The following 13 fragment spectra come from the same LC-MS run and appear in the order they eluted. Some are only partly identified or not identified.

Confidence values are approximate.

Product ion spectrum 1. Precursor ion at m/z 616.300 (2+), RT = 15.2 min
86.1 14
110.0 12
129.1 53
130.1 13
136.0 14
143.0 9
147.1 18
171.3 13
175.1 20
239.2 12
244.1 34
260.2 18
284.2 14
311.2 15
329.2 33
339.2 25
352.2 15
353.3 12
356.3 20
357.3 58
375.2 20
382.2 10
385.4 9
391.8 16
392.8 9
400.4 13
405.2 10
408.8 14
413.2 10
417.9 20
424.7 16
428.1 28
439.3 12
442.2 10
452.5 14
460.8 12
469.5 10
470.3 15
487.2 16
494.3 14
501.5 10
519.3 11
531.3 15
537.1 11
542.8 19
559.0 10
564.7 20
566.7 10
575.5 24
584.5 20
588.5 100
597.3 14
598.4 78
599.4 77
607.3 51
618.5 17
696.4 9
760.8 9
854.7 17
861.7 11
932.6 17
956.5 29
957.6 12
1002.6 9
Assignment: AVEAGAVQSEDR [tentative, 60%]
Ions assigned:
- 175.1: y1
- 932.6: y9
- 531.3: y10++
- 171.3: b2
- 428.1: b5
- 598.4: b7
- 143.0: a2
- 607.3: parent-H2O++

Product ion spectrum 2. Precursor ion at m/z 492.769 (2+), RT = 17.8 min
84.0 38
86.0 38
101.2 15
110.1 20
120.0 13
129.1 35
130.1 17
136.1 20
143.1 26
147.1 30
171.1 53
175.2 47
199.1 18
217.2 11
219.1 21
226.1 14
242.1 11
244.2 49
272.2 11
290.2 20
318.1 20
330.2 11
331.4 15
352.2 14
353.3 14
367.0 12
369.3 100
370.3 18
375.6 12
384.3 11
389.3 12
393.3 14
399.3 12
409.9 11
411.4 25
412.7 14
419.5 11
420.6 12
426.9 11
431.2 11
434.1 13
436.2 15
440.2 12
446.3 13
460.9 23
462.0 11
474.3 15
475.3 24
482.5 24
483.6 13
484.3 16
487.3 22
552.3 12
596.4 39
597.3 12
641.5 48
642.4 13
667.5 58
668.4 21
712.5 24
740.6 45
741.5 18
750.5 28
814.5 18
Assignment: VAM[Oxidation]ANLPPR [confident, 99%]
Ions assigned:
- 175.2: y1
- 272.2: y2
- 369.3: y3
- 482.5: y4
- 596.4: y5
- 667.5: y6
- 814.5: y7
- 171.1: b2
- 318.1: b3
- 389.3: b4
- 352.2: y3-NH3
- 143.1: a2
- 290.2: a3
- 86.0: imm L/I
- 370.3: y3 isotope
- 597.3: y5 isotope
- 668.4: y6 isotope

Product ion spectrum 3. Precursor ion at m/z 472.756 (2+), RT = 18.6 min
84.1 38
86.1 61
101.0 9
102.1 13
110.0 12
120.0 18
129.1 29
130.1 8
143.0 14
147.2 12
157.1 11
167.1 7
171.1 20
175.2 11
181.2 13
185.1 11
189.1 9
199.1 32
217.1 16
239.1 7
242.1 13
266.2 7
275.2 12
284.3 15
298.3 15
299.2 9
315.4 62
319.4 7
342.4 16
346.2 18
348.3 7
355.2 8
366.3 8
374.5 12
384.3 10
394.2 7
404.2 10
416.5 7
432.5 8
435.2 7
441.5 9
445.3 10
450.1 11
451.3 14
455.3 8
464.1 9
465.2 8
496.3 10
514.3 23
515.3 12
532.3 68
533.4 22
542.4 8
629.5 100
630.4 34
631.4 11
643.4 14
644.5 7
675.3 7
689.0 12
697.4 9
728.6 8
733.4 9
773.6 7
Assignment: ESVPSVAGAK [confident, 99%]
Ions assigned:
- 147.2: y1
- 275.2: y3
- 346.2: y4
- 445.3: y5
- 532.3: y6
- 629.5: y7
- 315.4: y7++
- 728.6: y8
- 217.1: b2
- 129.1: y1-H2O
- 199.1: b2-H2O
- 298.3: b3-H2O
- 102.1: a1
- 189.1: a2
- 464.1: parent-H2O++
- 533.4: y6 isotope
- 630.4: y7 isotope

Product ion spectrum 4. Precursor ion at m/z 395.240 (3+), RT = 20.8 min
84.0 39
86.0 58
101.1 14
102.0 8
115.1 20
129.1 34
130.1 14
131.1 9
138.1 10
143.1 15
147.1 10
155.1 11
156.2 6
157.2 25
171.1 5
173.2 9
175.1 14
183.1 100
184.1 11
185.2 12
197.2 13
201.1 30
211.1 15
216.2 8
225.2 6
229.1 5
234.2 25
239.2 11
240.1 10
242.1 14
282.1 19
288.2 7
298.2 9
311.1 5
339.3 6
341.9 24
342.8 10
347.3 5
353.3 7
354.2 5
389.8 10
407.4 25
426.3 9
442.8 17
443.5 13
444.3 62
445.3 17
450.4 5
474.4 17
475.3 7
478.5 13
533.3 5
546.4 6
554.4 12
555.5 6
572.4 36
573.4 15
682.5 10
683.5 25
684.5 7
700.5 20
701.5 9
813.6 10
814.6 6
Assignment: EVAALQKPLSK [confident, 99%]
Ions assigned:
- 147.1: y1
- 234.2: y2
- 347.3: y3
- 444.3: y4
- 572.4: y5
- 700.5: y6
- 813.6: y7
- 407.4: y7++
- 442.8: y8++
- 478.5: y9++
- 229.1: b2
- 129.1: y1-H2O
- 216.2: y2-H2O
- 426.3: y4-H2O
- 211.1: b2-H2O
- 282.1: b3-H2O
- 353.3: b4-H2O
- 201.1: a2
- 86.0: imm L/I
- 445.3: y4 isotope
- 573.4: y5 isotope
- 701.5: y6 isotope
- 814.6: y7 isotope

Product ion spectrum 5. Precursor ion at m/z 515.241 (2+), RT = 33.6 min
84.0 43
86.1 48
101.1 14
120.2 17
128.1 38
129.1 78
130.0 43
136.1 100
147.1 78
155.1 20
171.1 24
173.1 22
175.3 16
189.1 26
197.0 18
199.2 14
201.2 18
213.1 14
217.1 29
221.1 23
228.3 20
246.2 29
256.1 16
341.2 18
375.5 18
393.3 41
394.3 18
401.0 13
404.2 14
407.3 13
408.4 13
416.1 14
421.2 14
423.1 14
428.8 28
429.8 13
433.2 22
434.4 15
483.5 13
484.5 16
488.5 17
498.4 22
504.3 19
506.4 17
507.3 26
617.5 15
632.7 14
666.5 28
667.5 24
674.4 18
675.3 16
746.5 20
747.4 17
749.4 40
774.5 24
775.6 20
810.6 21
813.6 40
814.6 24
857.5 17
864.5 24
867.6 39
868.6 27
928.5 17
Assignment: TDM[Oxidation]C[Carbamidomethyl]LFVK [confident, 99%]
Ions assigned:
- 147.1: y1
- 246.2: y2
- 393.3: y3
- 666.5: y5
- 813.6: y6
- 407.3: y6++
- 928.5: y7
- 217.1: b2
- 129.1: y1-H2O
- 228.3: y2-H2O
- 199.2: b2-H2O
- 189.1: a2
- 86.1: imm L/I
- 120.2: imm F
- 814.6: y6 isotope

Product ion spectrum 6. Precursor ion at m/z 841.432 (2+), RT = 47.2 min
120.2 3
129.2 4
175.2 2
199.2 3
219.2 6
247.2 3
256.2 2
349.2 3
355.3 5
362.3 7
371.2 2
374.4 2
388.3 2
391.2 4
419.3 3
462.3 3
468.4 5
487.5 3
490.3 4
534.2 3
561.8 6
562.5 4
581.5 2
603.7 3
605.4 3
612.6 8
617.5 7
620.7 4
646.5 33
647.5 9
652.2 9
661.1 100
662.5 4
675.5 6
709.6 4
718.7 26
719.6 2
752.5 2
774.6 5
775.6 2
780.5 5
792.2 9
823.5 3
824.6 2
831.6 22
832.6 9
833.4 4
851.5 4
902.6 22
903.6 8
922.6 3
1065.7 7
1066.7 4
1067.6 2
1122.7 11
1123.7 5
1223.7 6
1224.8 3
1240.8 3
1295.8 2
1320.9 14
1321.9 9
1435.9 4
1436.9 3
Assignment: VFDPTGYAGKPSLSSR [confident, 99%]
Ions assigned:
- 175.2: y1
- 349.2: y3
- 462.3: y4
- 646.5: y6
- 774.6: y7
- 831.6: y8
- 902.6: y9
- 1065.7: y10
- 1122.7: y11
- 1223.7: y12
- 612.6: y12++
- 1320.9: y13
- 661.1: y13++
- 1435.9: y14
- 718.7: y14++
- 792.2: y15++
- 247.2: b2
- 362.3: b3
- 617.5: b6
- 780.5: b7
- 851.5: b8
- 652.2: y13-H2O++
- 219.2: a2
- 752.5: a7
- 823.5: a8
- 120.2: imm F
- 647.5: y6 isotope
- 775.6: y7 isotope
- 903.6: y9 isotope
- 1066.7: y10 isotope
- 1123.7: y11 isotope
- 1224.8: y12 isotope
- 1321.9: y13 isotope
- 1436.9: y14 isotope

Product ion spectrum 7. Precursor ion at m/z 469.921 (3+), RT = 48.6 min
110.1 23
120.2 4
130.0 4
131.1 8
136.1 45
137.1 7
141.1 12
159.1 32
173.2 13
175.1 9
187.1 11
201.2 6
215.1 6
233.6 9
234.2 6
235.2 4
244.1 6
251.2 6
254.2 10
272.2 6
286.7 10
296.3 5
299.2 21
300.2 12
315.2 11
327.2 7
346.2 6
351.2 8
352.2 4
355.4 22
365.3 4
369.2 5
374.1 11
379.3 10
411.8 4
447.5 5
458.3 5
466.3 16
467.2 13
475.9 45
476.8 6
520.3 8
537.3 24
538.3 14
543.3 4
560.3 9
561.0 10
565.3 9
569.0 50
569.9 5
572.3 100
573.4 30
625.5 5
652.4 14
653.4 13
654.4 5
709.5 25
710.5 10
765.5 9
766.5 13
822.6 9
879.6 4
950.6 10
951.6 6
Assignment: ASLWGALHPATQR [confident, 99%]
Ions assigned:
- 175.1: y1
- 572.3: y5
- 286.7: y5++
- 709.5: y6
- 355.4: y6++
- 822.6: y7
- 447.5: y8++
- 950.6: y9
- 475.9: y9++
- 569.0: y10++
- 625.5: y11++
- 272.2: b3
- 346.2: y6-H2O++
- 141.1: b2-H2O
- 254.2: b3-H2O
- 131.1: a2
- 244.1: a3
- 110.1: imm H
- 573.4: y5 isotope
- 710.5: y6 isotope
- 951.6: y9 isotope

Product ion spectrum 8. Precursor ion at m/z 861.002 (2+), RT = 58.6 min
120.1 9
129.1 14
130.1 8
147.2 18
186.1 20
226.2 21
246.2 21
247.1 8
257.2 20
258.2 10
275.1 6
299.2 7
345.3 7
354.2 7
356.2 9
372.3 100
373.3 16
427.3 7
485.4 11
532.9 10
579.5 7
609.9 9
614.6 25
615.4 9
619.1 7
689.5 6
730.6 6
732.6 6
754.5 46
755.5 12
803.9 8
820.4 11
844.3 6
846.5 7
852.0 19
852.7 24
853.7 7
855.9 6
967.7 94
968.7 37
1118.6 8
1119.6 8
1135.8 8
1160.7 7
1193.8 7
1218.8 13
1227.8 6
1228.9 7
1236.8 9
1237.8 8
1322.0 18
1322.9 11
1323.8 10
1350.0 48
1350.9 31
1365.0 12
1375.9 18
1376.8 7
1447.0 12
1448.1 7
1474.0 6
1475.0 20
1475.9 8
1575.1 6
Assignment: LRGEAVILDPATLPQK [confident, 99%]
Ions assigned:
- 147.2: y1
- 372.3: y3
- 485.4: y4
- 754.5: y7
- 852.7: b8
- 967.7: b9
- 532.9: b10++
- 1135.8: b11
- 1236.8: b12
- 619.1: b12++
- 1350.0: b13
- 1447.0: b14
- 1575.1: b15
- 129.1: y1-H2O
- 257.2: y2-H2O
- 354.2: y3-H2O
- 1118.6: b11-NH3
- 1218.8: b12-H2O
- 299.2: a3
- 852.0: parent-H2O++
- 373.3: y3 isotope
- 755.5: y7 isotope
- 853.7: b8 isotope
- 968.7: b9 isotope
- 1237.8: b12 isotope
- 1350.9: b13 isotope
- 1448.1: b14 isotope

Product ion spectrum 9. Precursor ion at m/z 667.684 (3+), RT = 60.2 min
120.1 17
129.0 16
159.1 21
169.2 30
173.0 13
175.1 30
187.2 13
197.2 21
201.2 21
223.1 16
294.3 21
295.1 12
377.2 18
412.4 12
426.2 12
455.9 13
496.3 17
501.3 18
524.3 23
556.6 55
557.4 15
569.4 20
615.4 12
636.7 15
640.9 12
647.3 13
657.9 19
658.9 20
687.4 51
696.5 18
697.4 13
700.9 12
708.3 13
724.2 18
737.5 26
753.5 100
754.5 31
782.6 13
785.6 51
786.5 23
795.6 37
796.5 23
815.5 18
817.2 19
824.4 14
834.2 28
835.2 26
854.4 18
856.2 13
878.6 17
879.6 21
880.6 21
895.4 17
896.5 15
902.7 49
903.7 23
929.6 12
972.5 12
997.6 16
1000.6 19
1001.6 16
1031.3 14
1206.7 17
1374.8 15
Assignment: VPPVFSPAPITAAPC[Carbamidomethyl]PSHR [confident, 99%]
Ions assigned:
- 175.1: y1
- 496.3: y4
- 824.4: y7
- 895.4: y8
- 1206.7: y11
- 1374.8: y13
- 687.4: y13++
- 854.4: y16++
- 902.7: y17++
- 197.2: b2
- 294.3: b3
- 795.6: b8
- 169.2: a2
- 696.5: a7
- 753.5: y6 or b15++
- 120.1: imm F
- 796.5: b8 isotope

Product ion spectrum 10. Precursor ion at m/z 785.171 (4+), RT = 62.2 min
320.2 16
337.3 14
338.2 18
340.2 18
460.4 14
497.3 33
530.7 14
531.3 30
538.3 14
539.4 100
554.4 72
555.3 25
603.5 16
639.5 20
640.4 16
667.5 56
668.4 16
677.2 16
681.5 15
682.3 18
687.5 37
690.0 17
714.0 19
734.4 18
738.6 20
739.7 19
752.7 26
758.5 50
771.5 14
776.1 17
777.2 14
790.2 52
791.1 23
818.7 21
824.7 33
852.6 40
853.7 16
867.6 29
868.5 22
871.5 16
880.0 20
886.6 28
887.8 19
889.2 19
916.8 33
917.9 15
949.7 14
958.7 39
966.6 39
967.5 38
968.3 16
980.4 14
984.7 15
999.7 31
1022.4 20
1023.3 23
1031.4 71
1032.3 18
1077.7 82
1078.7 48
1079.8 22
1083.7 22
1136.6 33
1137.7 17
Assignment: LSHSLTIGNSPFRPAPVGTQPQNAIGPPQR [confident, 99%]
Ions assigned:
- 497.3: y4
- 554.4: y5
- 667.5: y6
- 738.6: y7
- 852.6: y8
- 1077.7: y10
- 539.4: y10++
- 603.5: y11++
- 338.2: b3
- 538.3: b5
- 639.5: b6
- 790.2: b15++
- 916.8: b18++
- 1031.4: b20++
- 824.7: b24+++
- 320.2: b3-H2O or b6++
- 555.3: y5 isotope
- 668.4: y6 isotope
- 853.7: y8 isotope
- 1078.7: y10 isotope

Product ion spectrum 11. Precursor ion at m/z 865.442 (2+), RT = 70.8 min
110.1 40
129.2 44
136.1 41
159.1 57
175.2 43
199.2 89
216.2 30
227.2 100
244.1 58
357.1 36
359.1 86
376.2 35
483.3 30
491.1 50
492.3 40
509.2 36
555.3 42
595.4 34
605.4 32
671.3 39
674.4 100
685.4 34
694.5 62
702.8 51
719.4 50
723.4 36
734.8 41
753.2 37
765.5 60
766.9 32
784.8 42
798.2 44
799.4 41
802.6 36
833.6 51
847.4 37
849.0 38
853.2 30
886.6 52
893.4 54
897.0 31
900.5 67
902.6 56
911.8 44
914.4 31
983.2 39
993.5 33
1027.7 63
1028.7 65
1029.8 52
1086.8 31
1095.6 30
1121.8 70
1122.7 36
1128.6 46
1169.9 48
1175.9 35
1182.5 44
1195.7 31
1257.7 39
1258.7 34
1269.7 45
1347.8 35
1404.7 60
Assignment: IIVGPEGAQNFLDNDK [fairly confident, 90%]
Ions assigned:
- 376.2: y3
- 491.1: y4
- 993.5: y8
- 1121.8: y10
- 1347.8: y12
- 674.4: y12++
- 1404.7: y13
- 702.8: y13++
- 227.2: b2
- 129.2: y1-H2O
- 199.2: a2
- 1122.7: y10 isotope

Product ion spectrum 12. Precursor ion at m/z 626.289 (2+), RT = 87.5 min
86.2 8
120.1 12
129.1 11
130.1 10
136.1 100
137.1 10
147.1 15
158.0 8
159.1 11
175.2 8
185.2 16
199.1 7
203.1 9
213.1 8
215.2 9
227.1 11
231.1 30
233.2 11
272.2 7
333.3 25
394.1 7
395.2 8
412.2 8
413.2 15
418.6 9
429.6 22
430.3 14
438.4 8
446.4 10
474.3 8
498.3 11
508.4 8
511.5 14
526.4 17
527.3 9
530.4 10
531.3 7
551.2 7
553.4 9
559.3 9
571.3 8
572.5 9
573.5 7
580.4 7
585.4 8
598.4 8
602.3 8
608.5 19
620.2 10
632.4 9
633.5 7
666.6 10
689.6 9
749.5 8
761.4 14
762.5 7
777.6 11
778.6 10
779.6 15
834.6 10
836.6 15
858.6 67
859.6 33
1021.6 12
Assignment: DDYPEWIWK [confident, 99%]
Ions assigned:
- 147.1: y1
- 333.3: y2
- 446.4: y3
- 632.4: y4
- 761.4: y5
- 858.6: y6
- 1021.6: y7
- 511.5: y7++
- 231.1: b2
- 394.1: b3
- 620.2: b5
- 129.1: y1-H2O
- 213.1: b2-H2O
- 602.3: b5-H2O
- 203.1: a2
- 86.2: imm L/I
- 136.1: imm Y
- 159.1: imm W
- 762.5: y5 isotope
- 859.6: y6 isotope

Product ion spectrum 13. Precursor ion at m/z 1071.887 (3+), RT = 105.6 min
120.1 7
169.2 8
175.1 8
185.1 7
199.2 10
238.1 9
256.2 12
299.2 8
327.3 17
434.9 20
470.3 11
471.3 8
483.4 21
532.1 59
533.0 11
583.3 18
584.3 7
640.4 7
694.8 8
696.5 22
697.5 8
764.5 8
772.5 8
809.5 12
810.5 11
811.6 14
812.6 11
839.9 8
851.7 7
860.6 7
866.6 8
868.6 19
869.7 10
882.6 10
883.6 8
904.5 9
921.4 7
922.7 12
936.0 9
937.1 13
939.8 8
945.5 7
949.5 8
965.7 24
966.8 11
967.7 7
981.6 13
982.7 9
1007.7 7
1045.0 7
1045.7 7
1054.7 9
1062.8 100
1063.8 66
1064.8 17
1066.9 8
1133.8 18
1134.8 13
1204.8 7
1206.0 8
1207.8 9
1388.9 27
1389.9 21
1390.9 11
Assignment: IIPNEEIIDAVC[Carbamidomethyl]ESELPSAAPPPPTIWVR [fairly confident, 90%]
Ions assigned:
- 175.1: y1
- 868.6: y7
- 434.9: y7++
- 965.7: y8
- 483.4: y8++
- 1062.8: y9
- 532.1: y9++
- 1133.8: y10
- 1204.8: y11
- 1388.9: y13
- 696.5: b6
- 809.5: b7
- 922.7: b8
- 1207.8: b11
- 851.7: y7-NH3
- 1045.7: y9-NH3
- 904.5: b16-H2O++ or b8-H2O
- 697.5: b6 isotope
- 869.7: y7 isotope
- 966.8: y8 isotope
- 1063.8: y9 isotope
- 1134.8: y10 isotope
- 1389.9: y13 isotope

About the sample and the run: The sample material stems from Toxoplasma gondii. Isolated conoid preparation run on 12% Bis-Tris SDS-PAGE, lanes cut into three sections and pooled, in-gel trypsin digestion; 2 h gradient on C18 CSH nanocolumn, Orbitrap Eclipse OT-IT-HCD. The enzyme used for digestion was trypsin. These spectra were measured on Orbitrap Eclipse. Fragment masses are of low resolution, good to about 0.5 m/z.